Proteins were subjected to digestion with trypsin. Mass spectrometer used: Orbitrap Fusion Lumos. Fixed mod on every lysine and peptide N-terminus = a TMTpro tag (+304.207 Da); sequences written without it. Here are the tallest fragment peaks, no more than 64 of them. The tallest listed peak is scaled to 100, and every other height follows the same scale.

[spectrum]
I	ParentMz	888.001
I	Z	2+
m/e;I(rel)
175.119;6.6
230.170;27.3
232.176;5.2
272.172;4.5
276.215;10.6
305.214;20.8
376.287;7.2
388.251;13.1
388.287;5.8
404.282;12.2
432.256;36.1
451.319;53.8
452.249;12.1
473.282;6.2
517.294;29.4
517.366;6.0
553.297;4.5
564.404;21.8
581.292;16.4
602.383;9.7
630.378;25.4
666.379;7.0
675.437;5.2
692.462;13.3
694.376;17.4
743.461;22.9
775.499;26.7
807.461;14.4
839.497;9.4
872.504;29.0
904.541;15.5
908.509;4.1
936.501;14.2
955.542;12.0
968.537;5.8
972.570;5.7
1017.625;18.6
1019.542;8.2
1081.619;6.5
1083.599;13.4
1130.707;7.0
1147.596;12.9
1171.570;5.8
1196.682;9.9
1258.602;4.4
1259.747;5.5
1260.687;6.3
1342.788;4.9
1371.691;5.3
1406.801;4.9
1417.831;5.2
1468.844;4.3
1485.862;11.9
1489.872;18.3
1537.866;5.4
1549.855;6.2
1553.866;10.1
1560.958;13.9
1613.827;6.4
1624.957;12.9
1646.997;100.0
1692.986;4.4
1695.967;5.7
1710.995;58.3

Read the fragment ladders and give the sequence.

Neutral mass 1773.987 Da (precursor m/z 888.001, 2+).

Starting from water plus a proton (19.018), the y series reads from the C-terminus:
y1 451.319: +432.301 = K(+304.21)
y2 564.404: +113.085 = L/I
y3 692.462: +128.058 = Q
y4 839.497: +147.035 = M(+15.99)
y5 968.537: +129.040 = E
y6 1081.619: +113.082 = L/I
Gap from the last y ion to MH+: 693.38 = an unresolved gap

b series, reading in from the N-terminus, initial value a proton (1.007):
b1 452.249: +451.242 = M(+15.99) with the terminal +304.21
b2 581.292: +129.043 = E
b3 694.376: +113.084 = L/I
b4 807.461: +113.085 = L/I
b5 936.501: +129.040 = E

The peptide that matches is M[+15.9949]EILEM[+15.9949]QLK, with a calculated mass of 1773.987 Da. The masses do not tell L from I, so that choice is not read from the ladders.

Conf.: secure, 99%
Peak assignments:
  451.319 y1
  564.404 y2
  692.462 y3
  839.497 y4
  968.537 y5
  1081.619 y6
  452.249 b1
  581.292 b2
  694.376 b3
  807.461 b4
  936.501 b5
  675.437 y3-NH3
  775.499 y4-CH4SO
  904.541 y5-CH4SO
  1017.625 y6-CH4SO
  1130.707 y7-CH4SO
  1259.747 y8-CH4SO
  517.294 b2-CH4SO
  630.378 b3-CH4SO
  743.461 b4-CH4SO
  872.504 b5-CH4SO
  1019.542 b6-CH4SO
  1147.596 b7-CH4SO
  1260.687 b8-CH4SO
  553.297 a2
  666.379 a3
  908.509 a5
  305.214 whole tag